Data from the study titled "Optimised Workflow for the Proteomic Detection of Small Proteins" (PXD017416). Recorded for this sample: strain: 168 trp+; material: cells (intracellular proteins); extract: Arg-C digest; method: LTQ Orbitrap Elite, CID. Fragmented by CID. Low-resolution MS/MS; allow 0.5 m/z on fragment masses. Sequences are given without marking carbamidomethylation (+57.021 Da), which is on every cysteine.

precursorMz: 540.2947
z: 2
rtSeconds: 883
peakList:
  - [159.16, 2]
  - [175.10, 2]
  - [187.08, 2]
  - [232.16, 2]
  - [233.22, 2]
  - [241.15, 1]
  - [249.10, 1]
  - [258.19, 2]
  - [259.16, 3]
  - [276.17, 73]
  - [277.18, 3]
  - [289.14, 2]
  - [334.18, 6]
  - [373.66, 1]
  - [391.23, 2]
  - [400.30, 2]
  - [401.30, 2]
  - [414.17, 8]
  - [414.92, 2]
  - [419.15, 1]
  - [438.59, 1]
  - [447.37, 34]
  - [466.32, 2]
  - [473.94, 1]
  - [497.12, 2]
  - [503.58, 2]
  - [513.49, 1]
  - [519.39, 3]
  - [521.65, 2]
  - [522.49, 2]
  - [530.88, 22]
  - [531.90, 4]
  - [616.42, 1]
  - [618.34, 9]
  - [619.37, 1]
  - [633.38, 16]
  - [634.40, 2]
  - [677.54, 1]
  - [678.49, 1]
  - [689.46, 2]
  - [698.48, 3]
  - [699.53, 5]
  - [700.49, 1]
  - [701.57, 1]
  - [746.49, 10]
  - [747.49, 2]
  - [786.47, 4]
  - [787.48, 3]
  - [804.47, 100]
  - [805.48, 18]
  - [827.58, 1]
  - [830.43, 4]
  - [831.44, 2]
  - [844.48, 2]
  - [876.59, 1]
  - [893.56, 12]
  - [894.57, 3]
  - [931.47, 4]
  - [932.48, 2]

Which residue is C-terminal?
Arginine, R.

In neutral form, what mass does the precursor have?
1078.575 Da, which is the difference m/z − 1.00728 multiplied by 2.

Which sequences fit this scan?
SVFINKDTR [99%]

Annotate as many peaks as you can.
[(259.16, "y2-NH3"), (276.17, "y2"), (334.18, "b3"), (391.23, "y3"), (447.37, "b4 or y7²⁺"), (519.39, "y4"), (633.38, "y5"), (634.40, "y5 isotope"), (689.46, "b6"), (746.49, "y6"), (747.49, "y6 isotope"), (786.47, "b7-H2O"), (804.47, "b7"), (805.48, "b7 isotope"), (893.56, "y7"), (894.57, "y7 isotope")]